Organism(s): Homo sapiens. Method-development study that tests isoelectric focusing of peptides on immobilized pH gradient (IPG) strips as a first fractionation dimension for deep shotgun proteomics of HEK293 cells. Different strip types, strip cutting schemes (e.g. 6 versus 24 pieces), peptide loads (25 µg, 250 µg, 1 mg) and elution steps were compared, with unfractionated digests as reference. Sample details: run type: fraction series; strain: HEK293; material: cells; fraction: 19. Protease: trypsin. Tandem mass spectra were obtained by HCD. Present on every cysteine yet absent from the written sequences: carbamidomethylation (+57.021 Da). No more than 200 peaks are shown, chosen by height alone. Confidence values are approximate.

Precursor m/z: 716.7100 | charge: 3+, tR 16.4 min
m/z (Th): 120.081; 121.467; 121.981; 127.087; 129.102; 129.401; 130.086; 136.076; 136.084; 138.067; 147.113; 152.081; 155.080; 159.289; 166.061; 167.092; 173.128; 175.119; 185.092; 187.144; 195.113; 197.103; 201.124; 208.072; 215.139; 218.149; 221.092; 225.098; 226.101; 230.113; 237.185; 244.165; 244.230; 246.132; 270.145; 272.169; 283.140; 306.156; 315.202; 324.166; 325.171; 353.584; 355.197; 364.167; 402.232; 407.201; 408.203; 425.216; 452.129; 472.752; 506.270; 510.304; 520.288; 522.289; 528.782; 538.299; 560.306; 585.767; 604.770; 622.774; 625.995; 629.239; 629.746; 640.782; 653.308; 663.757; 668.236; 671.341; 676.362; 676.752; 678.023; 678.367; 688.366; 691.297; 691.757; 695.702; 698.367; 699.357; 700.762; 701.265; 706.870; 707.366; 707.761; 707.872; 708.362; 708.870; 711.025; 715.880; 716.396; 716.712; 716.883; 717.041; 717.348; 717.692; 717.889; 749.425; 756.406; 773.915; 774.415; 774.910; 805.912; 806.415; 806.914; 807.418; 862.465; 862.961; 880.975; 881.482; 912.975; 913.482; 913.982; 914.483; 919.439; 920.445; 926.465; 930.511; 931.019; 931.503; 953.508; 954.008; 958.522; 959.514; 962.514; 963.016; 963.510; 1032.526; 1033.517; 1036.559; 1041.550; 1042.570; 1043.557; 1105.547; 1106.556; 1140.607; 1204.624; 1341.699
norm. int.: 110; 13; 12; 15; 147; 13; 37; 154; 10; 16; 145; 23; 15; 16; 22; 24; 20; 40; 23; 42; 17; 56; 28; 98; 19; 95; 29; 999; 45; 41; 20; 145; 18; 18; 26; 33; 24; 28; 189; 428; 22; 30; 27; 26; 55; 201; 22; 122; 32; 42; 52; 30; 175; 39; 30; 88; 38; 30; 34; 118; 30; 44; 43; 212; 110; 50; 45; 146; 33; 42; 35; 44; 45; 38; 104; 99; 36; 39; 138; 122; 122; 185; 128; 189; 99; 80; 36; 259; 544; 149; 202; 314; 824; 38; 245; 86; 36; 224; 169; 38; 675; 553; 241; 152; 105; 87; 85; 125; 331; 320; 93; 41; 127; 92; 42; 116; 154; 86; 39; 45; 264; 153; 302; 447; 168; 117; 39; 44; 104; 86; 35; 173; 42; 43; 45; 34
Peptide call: SHVTIPTAHVM(+15.99)PSTLGTSPAK 0.99
Modified residues: oxidation on M11 | Formula: C93H154N26O30S | Theoretical neutral mass: 2147.1045 Da | Error: +1.7 ppm | Cleavages seen: 14 of 20 | Source protein: Centrosomal protein of 85 kDa (CEP85, Q6P2H3) | Position in protein: 85-105 | Species: Homo sapiens | Precursor neutral mass: 2147.108 Da | Order not shown by the fragments: S1-H2, P6-T7, P12-L15, G16-T17
Identified fragments: 225.10 [b(2)]; 805.91 [y(16)^2+]; 806.42 [y(16)^2+ isotope]; 963.02 [y(19)^2+ isotope]; 324.17 [b(3)]; 912.98 [y(18)^2+]; 913.48 [y(18)^2+ isotope]; 717.04 [prec^3+ isotope]; 962.51 [y(19)^2+]; 958.52 [y(10)]; 806.91 [y(16)^2+ 2nd isotope]; 773.92 [y(16)-CH4SO^2+]; 407.20 [b(4)-H2O]; 315.20 [y(3)]; 707.87 [y(14)^2+ 2nd isotope]; 707.37 [y(14)^2+ isotope]; 520.29 [b(5)-H2O]; 1105.55 [y(11)]; 774.42 [y(16)-CH4SO^2+ isotope]; 963.51 [y(19)^2+ 2nd isotope]; 931.02 [y(19)-CH4SO^2+ isotope]; 807.42 [y(16)^2+ 3rd isotope]; 716.71 [prec^3+]; 129.10 [y(1)-H2O]; 671.34 [y(13)^2+]; 147.11 [y(1)]; 881.48 [y(18)-CH4SO^2+ isotope]; 425.22 [b(4)]; 706.87 [y(14)^2+]; 930.51 [y(19)-CH4SO^2+]; 653.31 [int(PTAHVM(+15.99))]; 862.47 [y(17)^2+]; 1041.55 [y(11)-CH4SO]; 218.15 [y(2)]; 913.98 [y(18)^2+ 2nd isotope]; 538.30 [b(5)]; 862.96 [y(17)^2+ isotope]; 880.98 [y(18)-CH4SO^2+]; 197.10 [a(2)]; 402.23 [y(4)]; 506.27 [int(PTAHV)]; 226.10 [b(2) isotope]; 954.01 [y(19)-H2O^2+ isotope]; 1204.62 [y(12)]; 187.14 [int(TI-CO)]; 1106.56 [y(11) isotope]; 472.75 [b(9)^2+]; 914.48 [y(18)^2+ 3rd isotope]; 953.51 [y(19)-H2O^2+]; 522.29 [b(10)^2+]; 774.91 [y(16)-CH4SO^2+ 2nd isotope]; 560.31 [y(6)]; 130.09 [y(1)-NH3]; 711.03 [prec-NH3^3+]; 1043.56 [b(10)]; 1341.70 [y(13)]; 510.30 [a(5)]; 201.12 [y(2)-NH3]; 306.16 [b(3)-H2O]; 270.15 [int(PTA)]; 185.09 [int(PS)]; 408.20 [b(4)-H2O isotope]; 325.17 [b(3) isotope]; 215.14 [int(TI)]